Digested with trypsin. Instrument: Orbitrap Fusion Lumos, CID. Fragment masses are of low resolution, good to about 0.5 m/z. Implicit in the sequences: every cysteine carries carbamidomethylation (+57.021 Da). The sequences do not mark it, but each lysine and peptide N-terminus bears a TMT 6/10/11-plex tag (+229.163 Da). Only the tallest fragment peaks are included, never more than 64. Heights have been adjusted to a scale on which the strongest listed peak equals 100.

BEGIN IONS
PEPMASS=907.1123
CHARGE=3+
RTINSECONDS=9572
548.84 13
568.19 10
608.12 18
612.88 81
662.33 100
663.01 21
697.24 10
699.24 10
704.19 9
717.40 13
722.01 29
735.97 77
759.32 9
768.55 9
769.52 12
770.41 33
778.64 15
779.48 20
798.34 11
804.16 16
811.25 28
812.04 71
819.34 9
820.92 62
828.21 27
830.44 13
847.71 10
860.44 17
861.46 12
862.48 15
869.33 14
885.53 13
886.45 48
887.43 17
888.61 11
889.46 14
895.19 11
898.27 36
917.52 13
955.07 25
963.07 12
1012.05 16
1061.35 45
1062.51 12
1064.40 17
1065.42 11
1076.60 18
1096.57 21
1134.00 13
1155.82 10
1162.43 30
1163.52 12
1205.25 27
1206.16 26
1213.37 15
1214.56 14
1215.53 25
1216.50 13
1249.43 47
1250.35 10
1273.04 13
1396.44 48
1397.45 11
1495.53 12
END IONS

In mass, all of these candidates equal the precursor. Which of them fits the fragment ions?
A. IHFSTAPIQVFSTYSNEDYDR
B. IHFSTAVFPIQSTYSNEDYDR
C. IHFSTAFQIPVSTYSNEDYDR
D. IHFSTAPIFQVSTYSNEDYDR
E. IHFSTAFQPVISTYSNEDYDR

Which one? A, IHFSTAPIQVFSTYSNEDYDR.

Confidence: 99%
Annotated peaks:
- b8²⁺, 548.84
- y4, 568.19
- b9²⁺, 612.88
- b10²⁺, 662.33
- y5, 697.24
- y11²⁺, 699.24
- b11²⁺, 735.97
- b12-H2O²⁺, 770.41
- b12²⁺, 779.48
- y6, 811.25
- y13²⁺, 812.04
- b13-H2O²⁺, 820.92
- b13²⁺, 830.44
- b6, 886.45
- b6+i, 887.43
- y7, 898.27
- y15²⁺, 917.52
- b15²⁺, 955.07
- b16²⁺, 1012.05
- y8, 1061.35
- y8+i, 1062.51
- b17²⁺, 1076.60
- b8, 1096.57
- b18²⁺, 1134.00
- y9, 1162.43
- y9+i, 1163.52
- b19²⁺, 1215.53
- y10, 1249.43
- y10+i, 1250.35
- b20²⁺, 1273.04
- y11, 1396.44
- y11+i, 1397.45
- y12, 1495.53